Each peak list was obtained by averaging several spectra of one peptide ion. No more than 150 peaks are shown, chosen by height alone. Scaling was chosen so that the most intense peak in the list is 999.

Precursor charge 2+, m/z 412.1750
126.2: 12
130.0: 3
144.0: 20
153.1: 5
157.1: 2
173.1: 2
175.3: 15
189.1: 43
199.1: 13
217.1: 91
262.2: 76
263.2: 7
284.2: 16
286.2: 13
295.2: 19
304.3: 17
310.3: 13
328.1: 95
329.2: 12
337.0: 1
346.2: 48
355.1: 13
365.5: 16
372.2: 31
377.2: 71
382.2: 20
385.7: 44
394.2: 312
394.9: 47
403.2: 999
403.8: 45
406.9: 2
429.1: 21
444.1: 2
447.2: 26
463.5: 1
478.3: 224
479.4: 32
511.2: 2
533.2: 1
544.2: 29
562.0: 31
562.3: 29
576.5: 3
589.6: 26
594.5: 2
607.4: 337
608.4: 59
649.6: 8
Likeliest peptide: DTETDSR
Confidence: 0.99
Calculated mass: 822.3355 Da
Explained intensity: 73%
Bond coverage: 4 of 6
Protein: Succinate dehydrogenase iron-sulfur subunit (sdhB, P07014)
Protein positions: 187-193
Organism: Escherichia coli
Stretches of unproven order: D1-T2, S6-R7
Ion assignments: 189.1: a(2); 217.1: b(2); 262.2: y(2); 328.1: b(3)-H2O; 346.2: b(3); 377.2: y(3); 403.2: prec-H2O 2+; 447.2: b(4); 478.3: y(4); 479.4: y(4) isotope; 544.2: b(5)-H2O; 562.3: b(5); 607.4: y(5); 608.4: y(5) isotope

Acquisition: The material is from Escherichia coli. How were the ions fragmented? By CID. Fragment m/z values are accurate only to about 0.5.